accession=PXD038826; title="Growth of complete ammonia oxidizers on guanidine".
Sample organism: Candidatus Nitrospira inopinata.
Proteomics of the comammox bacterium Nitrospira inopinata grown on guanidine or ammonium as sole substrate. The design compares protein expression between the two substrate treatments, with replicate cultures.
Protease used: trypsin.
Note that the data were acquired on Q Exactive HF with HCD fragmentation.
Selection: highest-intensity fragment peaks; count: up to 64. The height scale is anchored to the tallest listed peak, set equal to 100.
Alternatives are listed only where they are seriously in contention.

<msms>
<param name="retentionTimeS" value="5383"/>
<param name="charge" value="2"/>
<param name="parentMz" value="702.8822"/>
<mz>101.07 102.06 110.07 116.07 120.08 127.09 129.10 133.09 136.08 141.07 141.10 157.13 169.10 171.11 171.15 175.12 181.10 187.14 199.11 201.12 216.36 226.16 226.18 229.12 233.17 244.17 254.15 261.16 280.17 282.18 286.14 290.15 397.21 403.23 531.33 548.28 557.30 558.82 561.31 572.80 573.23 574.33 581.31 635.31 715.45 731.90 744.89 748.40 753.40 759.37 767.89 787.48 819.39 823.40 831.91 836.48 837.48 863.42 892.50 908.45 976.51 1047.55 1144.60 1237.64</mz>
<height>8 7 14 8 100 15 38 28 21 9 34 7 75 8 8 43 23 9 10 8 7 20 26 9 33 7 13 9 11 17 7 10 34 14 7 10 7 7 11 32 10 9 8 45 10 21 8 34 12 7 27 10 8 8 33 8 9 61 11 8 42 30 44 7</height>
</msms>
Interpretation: LFPAIDISQSGTR [secure, 99%]
Modifications: none; Precursor mass error: +6.4 ppm; Intensity explained: 44%; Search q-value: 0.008; Source protein: Transcription termination factor Rho (rho, A0A0S4KMY4)
Ions assigned:
immonium F: 120.08
y8: 863.42
y6: 635.31
y11: 1144.60
y1: 175.12
y9: 976.51
internal-PAID: 397.21
y7: 748.40
a2: 233.17
y11^2: 572.80
y10: 1047.55
internal-PAI: 282.18
y5: 548.28
b2: 261.16
immonium Q: 101.07